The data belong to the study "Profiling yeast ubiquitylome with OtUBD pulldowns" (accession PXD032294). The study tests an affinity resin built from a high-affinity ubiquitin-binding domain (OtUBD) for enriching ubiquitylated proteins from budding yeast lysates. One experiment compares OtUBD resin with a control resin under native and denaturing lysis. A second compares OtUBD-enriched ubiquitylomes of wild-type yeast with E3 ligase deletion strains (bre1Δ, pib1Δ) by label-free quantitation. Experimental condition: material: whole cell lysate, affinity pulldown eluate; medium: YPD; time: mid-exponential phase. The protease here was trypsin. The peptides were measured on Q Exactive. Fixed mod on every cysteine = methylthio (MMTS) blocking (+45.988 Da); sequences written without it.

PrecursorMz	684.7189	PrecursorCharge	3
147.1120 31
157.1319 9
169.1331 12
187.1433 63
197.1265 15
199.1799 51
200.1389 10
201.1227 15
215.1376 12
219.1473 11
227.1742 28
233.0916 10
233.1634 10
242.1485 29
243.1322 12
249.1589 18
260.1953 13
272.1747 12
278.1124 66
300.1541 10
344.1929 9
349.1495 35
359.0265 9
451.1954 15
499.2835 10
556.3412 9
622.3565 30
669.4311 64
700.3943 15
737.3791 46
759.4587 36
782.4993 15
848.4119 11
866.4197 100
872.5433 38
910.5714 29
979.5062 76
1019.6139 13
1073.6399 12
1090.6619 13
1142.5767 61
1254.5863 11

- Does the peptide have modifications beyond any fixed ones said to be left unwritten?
  No, there is none to report.

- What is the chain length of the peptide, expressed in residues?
  Length: 17 residues.

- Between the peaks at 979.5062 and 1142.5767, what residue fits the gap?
  The spacing of 163.0705 matches tyrosine (Y), whose residue mass is 163.0633.

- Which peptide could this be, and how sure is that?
  KKGELILQYLEDSQFLK (99%)

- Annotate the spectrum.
  y1 147.1120, y2 260.1953, y5 622.3565, y6 737.3791, y7 866.4197, y8 979.5062, y9 1142.5767, b5 556.3412, b6 669.4311, b7 782.4993, b8 910.5714, b9 1073.6399, y7-H2O 848.4119, int(LI-CO) 199.1799, int(EL-CO) 215.1376, int(LI) 227.1742, int(LQ) 242.1485, int(EL) 243.1322, int(GEL) 300.1541

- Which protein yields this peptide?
  Epsin-5 (ENT5, Q03769), residues 165 to 181.

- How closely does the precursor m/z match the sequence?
  Error +2.2 ppm vs. calculated m/z 684.7174.

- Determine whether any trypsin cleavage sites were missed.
  Missed after K1 and K2; count 2.

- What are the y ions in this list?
  y1, y2, y5, y6, y7, y8 and y9.